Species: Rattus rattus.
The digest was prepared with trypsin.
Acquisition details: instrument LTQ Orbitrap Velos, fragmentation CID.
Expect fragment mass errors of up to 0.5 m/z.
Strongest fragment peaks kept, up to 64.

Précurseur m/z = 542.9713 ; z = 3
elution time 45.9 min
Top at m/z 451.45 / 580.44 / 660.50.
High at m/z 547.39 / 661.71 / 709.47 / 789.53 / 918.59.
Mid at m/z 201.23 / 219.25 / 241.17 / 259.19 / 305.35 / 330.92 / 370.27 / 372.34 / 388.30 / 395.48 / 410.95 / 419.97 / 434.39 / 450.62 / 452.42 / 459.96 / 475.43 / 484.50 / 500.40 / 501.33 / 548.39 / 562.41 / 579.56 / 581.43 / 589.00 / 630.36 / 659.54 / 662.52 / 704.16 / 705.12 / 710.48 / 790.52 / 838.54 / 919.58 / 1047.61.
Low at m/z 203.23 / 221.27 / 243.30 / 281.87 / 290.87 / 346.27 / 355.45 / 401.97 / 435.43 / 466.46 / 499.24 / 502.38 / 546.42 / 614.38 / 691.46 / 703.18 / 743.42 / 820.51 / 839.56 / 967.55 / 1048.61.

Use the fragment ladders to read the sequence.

The precursor at m/z 542.9713 with charge 3+ has a neutral mass of 1625.892 Da.

The y series goes from the C-terminus, and its starting value is water plus a proton (19.018):
y1 451.45: +432.43 = K(+304.21)
y2 580.44: +128.99 = E
y3 709.47: +129.03 = E
y4 838.54: +129.07 = E
y5 967.55: +129.01 = E
Step from the last y ion to MH+: 659.35 = an unresolved gap

b series read N-terminus first; origin at a proton (1.007):
b2 547.39: +546.38 = a gap that could be E + L/I, or N + Q, after taking off the terminal +304.21
b3 660.50: +113.11 = L/I
b4 789.53: +129.03 = E
b5 918.59: +129.06 = E
b6 1047.61: +129.02 = E
Delta mass, final b ion to full peptide (MH+ minus water): 561.28 = a gap that could be E + K(+304.21)

Putting the steps together: <546.38>LEEEEK[iTRAQ8plex]. This is not a full sequence. L stands for leucine or isoleucine, which have the same mass.

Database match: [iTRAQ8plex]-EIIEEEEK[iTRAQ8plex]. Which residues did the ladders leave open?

[iTRAQ8plex]-EI accounts for the 546.38 gap (calc. 546.332).
Calculated mass 1625.897 Da; observed 1625.892 Da.

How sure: 0.99
Ions assigned:
451.45  y(1)
580.44  y(2)
290.87  y(2)++
709.47  y(3)
355.45  y(3)++
838.54  y(4)
419.97  y(4)++
967.55  y(5)
484.50  y(5)++
547.39  b(2)
660.50  b(3)
789.53  b(4)
395.48  b(4)++
918.59  b(5)
459.96  b(5)++
1047.61  b(6)
589.00  b(7)++
562.41  y(2)-H2O
691.46  y(3)-H2O
820.51  y(4)-H2O
410.95  y(4)-H2O++
475.43  y(5)-H2O++
434.39  b(1) or y(1)-NH3
452.42  y(1) 13C
548.39  b(2) 13C
581.43  y(2) 13C
710.48  y(3) 13C
790.52  b(4) 13C
839.56  y(4) 13C
919.58  b(5) 13C
1048.61  b(6) 13C